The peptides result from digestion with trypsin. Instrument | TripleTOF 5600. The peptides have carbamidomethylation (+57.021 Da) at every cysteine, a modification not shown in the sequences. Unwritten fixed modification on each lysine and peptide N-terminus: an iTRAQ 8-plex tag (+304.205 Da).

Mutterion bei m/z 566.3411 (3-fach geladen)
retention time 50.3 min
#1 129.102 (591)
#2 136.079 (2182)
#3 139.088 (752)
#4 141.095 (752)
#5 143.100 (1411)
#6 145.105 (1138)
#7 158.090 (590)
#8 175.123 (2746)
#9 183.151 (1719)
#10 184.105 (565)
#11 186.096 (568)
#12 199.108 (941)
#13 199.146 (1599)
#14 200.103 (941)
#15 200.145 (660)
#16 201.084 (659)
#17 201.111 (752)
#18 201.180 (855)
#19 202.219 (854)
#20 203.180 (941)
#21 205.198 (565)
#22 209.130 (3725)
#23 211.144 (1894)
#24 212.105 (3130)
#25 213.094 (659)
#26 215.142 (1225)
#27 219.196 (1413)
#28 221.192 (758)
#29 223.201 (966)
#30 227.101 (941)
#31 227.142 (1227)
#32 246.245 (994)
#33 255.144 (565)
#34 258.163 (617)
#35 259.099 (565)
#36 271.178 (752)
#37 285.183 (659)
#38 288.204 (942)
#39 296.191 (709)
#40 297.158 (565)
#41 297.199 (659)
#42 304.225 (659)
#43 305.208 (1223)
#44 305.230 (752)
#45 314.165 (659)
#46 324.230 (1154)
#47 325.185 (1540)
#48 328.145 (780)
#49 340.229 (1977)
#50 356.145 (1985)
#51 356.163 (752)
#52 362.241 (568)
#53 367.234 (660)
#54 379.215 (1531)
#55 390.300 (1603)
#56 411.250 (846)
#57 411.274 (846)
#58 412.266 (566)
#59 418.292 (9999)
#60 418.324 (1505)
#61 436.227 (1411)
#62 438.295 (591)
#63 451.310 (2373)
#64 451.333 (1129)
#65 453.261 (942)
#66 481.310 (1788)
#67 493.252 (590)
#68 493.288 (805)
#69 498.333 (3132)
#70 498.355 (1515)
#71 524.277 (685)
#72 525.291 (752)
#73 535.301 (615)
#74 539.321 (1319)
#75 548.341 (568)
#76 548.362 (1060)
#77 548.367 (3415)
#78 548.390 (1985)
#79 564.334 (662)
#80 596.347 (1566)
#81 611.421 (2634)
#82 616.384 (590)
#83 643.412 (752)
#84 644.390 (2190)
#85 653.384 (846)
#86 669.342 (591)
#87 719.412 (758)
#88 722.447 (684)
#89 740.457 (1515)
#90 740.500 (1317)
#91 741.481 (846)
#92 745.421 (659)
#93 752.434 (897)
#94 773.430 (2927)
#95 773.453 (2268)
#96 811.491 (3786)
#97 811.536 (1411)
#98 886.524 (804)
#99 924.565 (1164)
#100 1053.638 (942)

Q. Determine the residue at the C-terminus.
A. Arginine (R).

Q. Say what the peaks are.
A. b1+ 418.292 | y7+ 811.491 | y4+ 498.333 | b4+ 773.430 | y5+ 611.421 | b3+ 644.390 | int PEE 356.145 | y4-NH3+ 481.310 | a1+ 390.300 | y6+ 740.457 | y8+ 924.565 | y2+ 288.204 | y9+ 1053.638 | b5+ 886.524 | y2-NH3+ 271.178 | y6-H2O+ 722.447 | y1-NH3+ 158.090 | a3+ 616.384

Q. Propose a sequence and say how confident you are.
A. {"LPEELAELPLIR": "firm"}

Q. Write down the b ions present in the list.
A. b1, b3, b4 and b5.